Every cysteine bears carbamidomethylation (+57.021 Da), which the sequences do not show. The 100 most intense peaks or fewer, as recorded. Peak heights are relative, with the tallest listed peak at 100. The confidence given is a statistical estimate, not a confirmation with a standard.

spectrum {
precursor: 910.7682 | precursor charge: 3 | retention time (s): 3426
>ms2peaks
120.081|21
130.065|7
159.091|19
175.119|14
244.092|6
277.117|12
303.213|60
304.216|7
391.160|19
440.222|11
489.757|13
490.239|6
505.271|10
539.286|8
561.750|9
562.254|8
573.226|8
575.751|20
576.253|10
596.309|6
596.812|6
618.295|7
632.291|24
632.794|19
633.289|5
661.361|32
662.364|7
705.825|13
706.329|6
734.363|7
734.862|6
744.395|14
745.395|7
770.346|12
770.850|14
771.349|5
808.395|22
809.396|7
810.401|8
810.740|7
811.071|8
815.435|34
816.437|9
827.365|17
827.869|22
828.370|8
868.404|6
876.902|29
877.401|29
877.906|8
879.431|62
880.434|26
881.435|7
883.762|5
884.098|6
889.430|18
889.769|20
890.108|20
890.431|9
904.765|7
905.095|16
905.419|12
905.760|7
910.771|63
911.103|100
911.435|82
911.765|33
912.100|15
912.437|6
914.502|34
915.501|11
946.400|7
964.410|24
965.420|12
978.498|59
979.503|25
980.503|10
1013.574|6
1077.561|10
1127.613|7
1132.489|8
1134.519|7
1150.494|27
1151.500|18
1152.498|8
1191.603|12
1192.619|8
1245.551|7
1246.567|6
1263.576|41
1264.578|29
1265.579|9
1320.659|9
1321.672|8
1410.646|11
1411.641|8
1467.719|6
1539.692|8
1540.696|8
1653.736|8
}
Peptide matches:
  EGDDRPFFWLFENVVAM(+15.99)GVSDKR 99%
Modifications: oxidation on M17
Formula: C123H180N32O37S
Monoisotopic mass: 2729.2908 Da
Explained intensity: 92%
Bond coverage: 15 of 22
Peak assignments: y1 at 175.119, y2 at 303.213, y4 at 505.271, y6 at 661.361, y7 at 808.395, y8 at 879.431, y8++ at 440.222, y9 at 978.498, y9++ at 489.757, y10 at 1077.561, y10++ at 539.286, y11 at 1191.603, y11++ at 596.309, y12 at 1320.659, y13 at 1467.719, y13++ at 734.363, y20+++ at 810.401, b5 at 573.226, b8 at 964.410, b9 at 1150.494, b9++ at 575.751, b10 at 1263.576, b10++ at 632.291, b11 at 1410.646, b11++ at 705.825, b12 at 1539.692, b12++ at 770.346, b13 at 1653.736, b13++ at 827.365, b14++ at 876.902, y7-CH4SO at 744.395, y8-CH4SO at 815.435, y9-CH4SO at 914.502, y10-CH4SO at 1013.574, y11-CH4SO at 1127.613, b8-H2O at 946.400, b9-H2O at 1132.489, b10-H2O at 1245.551, prec-CH4SO+++ at 889.430, prec-H2O+++ at 904.765, prec-NH3+++ at 905.095, prec+++ at 910.771, int EN at 244.092, int FE at 277.117, int FEN at 391.160, immonium F at 120.081, immonium W at 159.091, y2 iso1 at 304.216, b9++ iso1 at 576.253, y11++ iso1 at 596.812, b10++ iso1 at 632.794, y6 iso1 at 662.364, b11++ iso1 at 706.329, y13++ iso1 at 734.862, y7-CH4SO iso1 at 745.395, b12++ iso1 at 770.850, b12++ iso2 at 771.349, y7 iso1 at 809.396, y20+++ iso1 at 810.740, y20+++ iso2 at 811.071, y8-CH4SO iso1 at 816.437, b13++ iso1 at 827.869, b13++ iso2 at 828.370, b14++ iso1 at 877.401, b14++ iso2 at 877.906, y8 iso1 at 880.434, y8 iso2 at 881.435, prec-CH4SO+++ iso1 at 889.769, prec-CH4SO+++ iso2 at 890.108, prec+++ iso1 at 911.103, prec+++ iso2 at 911.435, prec+++ iso3 at 911.765, y9-CH4SO iso1 at 915.501, b8 iso1 at 965.420, y9 iso1 at 979.503, y9 iso2 at 980.503, b9 iso1 at 1151.500, b9 iso2 at 1152.498, b10 iso1 at 1264.578, b10 iso2 at 1265.579, y12 iso1 at 1321.672, b11 iso1 at 1411.641, b12 iso1 at 1540.696

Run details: This sample is of Homo sapiens origin. Digestion enzyme: trypsin. Fragmentation used: HCD.